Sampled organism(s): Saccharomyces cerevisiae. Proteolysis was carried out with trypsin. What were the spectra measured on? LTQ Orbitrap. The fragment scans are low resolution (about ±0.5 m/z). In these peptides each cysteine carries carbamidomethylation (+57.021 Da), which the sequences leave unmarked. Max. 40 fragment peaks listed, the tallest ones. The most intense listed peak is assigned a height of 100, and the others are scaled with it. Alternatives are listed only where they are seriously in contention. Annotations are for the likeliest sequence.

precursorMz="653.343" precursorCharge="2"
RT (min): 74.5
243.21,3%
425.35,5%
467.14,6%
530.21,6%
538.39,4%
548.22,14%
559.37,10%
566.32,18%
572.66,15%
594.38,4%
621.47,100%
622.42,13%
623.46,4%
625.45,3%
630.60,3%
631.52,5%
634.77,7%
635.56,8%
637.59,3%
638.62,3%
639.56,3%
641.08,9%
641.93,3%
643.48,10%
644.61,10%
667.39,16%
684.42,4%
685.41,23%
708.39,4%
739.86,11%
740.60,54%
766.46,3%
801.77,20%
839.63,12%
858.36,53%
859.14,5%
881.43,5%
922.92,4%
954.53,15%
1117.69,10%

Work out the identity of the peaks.
m/z 467.14: b4
m/z 530.21: y4
m/z 538.39: a5
m/z 548.22: b5-H2O
m/z 559.37: y9 2+
m/z 566.32: b5
m/z 740.60: y6
m/z 839.63: y7
m/z 954.53: y8
m/z 1117.69: y9

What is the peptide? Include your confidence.
* TSYDVLPVSYR(+6.02) | strong

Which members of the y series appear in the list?
y4, y6, y7, y8 and y9.